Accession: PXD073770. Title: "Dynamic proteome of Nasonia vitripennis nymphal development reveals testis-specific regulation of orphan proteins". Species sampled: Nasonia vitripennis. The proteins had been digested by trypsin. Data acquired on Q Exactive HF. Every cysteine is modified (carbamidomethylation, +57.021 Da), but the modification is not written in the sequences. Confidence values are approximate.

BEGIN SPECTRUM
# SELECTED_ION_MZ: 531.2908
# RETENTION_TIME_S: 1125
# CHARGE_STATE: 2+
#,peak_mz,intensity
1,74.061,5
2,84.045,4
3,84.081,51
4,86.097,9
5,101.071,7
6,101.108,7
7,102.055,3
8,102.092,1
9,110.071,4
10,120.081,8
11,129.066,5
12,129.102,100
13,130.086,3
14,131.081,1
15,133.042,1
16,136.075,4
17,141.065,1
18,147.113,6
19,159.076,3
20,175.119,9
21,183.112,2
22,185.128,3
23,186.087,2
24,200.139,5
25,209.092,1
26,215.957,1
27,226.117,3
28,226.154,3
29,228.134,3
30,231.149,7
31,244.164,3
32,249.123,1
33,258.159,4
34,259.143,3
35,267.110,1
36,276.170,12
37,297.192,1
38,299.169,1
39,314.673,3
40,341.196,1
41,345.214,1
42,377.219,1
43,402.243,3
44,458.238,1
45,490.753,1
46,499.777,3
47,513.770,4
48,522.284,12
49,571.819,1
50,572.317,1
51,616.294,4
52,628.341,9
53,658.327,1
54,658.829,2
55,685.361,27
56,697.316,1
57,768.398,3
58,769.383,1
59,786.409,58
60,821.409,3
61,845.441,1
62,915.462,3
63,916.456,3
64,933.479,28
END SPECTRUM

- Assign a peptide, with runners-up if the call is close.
  KFTGPEQVR, 99%

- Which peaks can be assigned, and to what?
  175.119: y(1)
402.243: y(3)
628.341: y(5)
314.673: y(5)++
685.361: y(6)
786.409: y(7)
933.479: y(8)
276.170: b(2)
377.219: b(3)
768.398: y(7)-H2O
769.383: y(7)-NH3
915.462: y(8)-H2O
916.456: y(8)-NH3
458.238: y(8)-H2O++
258.159: b(2)-H2O
259.143: b(2)-NH3
101.108: a(1)
522.284: parent-H2O++
131.081: int(TG-CO)
141.065: int(TG-H2O)
159.076: int(TG)
200.139: int(QV-CO)
228.134: int(QV)
249.123: int(FT)
74.061: imm. T
84.045: imm. E-H2O
84.081: imm. K-NH3
101.071: imm. Q
102.055: imm. E
120.081: imm. F

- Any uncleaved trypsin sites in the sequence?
  1 skipped, after K1.

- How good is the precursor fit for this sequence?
  The calculated m/z is 531.2905, so the error is +0.5 ppm.